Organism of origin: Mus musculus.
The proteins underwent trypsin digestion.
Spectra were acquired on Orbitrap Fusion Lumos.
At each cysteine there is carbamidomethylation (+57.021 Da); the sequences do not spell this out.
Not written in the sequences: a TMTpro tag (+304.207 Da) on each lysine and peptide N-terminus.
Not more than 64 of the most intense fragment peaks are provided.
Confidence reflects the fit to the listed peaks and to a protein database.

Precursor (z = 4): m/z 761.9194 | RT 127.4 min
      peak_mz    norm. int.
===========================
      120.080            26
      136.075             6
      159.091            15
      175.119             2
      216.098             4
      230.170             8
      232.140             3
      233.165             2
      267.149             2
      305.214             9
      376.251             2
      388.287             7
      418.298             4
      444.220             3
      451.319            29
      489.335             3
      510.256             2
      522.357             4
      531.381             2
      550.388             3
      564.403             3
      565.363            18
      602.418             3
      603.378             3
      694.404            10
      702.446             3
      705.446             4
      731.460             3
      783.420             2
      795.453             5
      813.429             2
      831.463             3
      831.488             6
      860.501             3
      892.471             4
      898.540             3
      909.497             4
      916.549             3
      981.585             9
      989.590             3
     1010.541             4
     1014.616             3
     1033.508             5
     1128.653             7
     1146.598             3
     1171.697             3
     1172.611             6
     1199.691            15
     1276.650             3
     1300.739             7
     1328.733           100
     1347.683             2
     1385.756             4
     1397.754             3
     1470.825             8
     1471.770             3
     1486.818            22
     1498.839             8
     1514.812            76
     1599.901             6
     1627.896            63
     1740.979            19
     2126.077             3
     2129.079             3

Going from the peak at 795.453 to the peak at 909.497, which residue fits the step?
Observed difference: 114.044. Matching residue: asparagine (N). Residue mass: 114.043.

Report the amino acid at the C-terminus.
Lysine [K].

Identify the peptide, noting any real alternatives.
1. KEDFAEWLLFFTNTENK - 99%

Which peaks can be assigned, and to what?
imm. F at 120.080; imm. W at 159.091; int(TN) at 216.098; intact tag at 305.214; y1 at 451.319; y2 at 565.363; y3 at 694.404; y4 at 795.453; y5-NH3 at 892.471; y5 at 909.497; b3 at 981.585; y6 at 1010.541; b4 at 1128.653; a5 at 1171.697; b5 at 1199.691; a6 at 1300.739; b6 at 1328.733; a7 at 1486.818; b7 at 1514.812; a8 at 1599.901; b8 at 1627.896; b9 at 1740.979

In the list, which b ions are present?
b3, b4, b5, b6, b7, b8 and b9.

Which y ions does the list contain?
y1, y2, y3, y4, y5 and y6.